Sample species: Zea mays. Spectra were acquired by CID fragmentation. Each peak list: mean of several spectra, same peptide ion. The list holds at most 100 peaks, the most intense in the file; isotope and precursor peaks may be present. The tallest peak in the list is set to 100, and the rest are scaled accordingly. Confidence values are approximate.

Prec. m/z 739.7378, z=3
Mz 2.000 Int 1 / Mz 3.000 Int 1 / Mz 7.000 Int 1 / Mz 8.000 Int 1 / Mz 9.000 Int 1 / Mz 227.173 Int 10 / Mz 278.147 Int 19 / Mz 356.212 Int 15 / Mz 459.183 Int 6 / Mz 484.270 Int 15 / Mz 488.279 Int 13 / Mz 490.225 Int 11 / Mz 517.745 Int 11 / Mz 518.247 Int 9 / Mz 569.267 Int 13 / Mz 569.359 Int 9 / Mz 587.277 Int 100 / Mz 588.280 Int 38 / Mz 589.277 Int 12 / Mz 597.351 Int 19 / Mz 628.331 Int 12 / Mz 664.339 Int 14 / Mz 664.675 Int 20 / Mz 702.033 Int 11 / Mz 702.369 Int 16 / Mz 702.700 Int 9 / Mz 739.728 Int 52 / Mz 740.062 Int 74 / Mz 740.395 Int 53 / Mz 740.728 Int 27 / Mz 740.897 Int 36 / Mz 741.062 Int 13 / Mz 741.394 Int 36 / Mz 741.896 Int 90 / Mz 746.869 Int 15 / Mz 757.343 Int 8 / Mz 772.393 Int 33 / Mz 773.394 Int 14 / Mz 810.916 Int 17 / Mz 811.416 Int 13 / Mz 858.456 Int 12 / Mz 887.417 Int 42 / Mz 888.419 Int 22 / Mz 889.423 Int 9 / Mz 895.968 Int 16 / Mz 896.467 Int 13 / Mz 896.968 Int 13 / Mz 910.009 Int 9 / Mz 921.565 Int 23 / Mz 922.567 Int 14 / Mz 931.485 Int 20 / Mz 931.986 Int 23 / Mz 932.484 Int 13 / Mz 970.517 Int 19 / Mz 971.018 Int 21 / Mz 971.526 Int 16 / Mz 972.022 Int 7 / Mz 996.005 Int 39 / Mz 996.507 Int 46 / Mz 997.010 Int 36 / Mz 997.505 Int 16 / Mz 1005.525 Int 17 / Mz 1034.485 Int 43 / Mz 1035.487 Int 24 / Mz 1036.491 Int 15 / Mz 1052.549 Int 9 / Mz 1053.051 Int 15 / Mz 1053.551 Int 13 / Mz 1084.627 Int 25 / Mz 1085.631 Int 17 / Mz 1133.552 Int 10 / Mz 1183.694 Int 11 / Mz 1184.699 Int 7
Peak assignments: 227.173 is b2 | 278.147 is y2 | 356.212 is b3 | 484.270 is b5 | 488.279 is KPVY internal | 490.225 is y4 | 517.745 is y9(2+) | 518.247 is y9(2+)+i | 569.267 is y5-H2O | 569.359 is a6 | 587.277 is y5 | 588.280 is y5+i | 589.277 is y5+2i | 597.351 is b6 | 664.339 is y18(3+) | 664.675 is y18(3+)+i | 702.033 is y19(3+) | 702.369 is y19(3+)+i | 702.700 is y19(3+)+2i | 739.728 is precursor(3+) | 740.062 is precursor(3+)+i | 740.395 is precursor(3+)+2i | 740.728 is precursor(3+)+3i | 746.869 is y13(2+) | 772.393 is y7 | 773.394 is y7+i | 810.916 is y14(2+) | 811.416 is y14(2+)+i | 858.456 is y15-H2O(2+) | 887.417 is y8 | 888.419 is y8+i | 889.423 is y8+2i | 895.968 is y16(2+) | 896.467 is y16(2+)+i | 896.968 is y16(2+)+2i | 921.565 is b9 | 922.567 is b9+i | 931.485 is y17(2+) | 931.986 is y17(2+)+i | 932.484 is y17(2+)+2i | 970.517 is b18(2+) | 971.018 is b18(2+)+i | 971.526 is b18(2+)+2i | 972.022 is b18(2+)+3i | 996.005 is y18(2+) | 996.507 is y18(2+)+i | 997.010 is y18(2+)+2i | 997.505 is y18(2+)+3i | 1034.485 is y9 | 1035.487 is y9+i | 1036.491 is y9+2i | 1052.549 is y19(2+) | 1053.051 is y19(2+)+i | 1053.551 is y19(2+)+2i | 1084.627 is b10 | 1085.631 is b10+i | 1133.552 is y10 | 1183.694 is b11 | 1184.699 is b11+i
Putative IDs:
1. LLEAGIKPVYVFDGKPPDMK [99%]
Modified residues: none; Elemental formula: C104H165N23O28S; From protein: Flap endonuclease 1 (FEN1, B4FHY0); Protein positions: 75-94; Order not shown by the fragments: P8-V9, G14-K15, P17-D18, M19-K20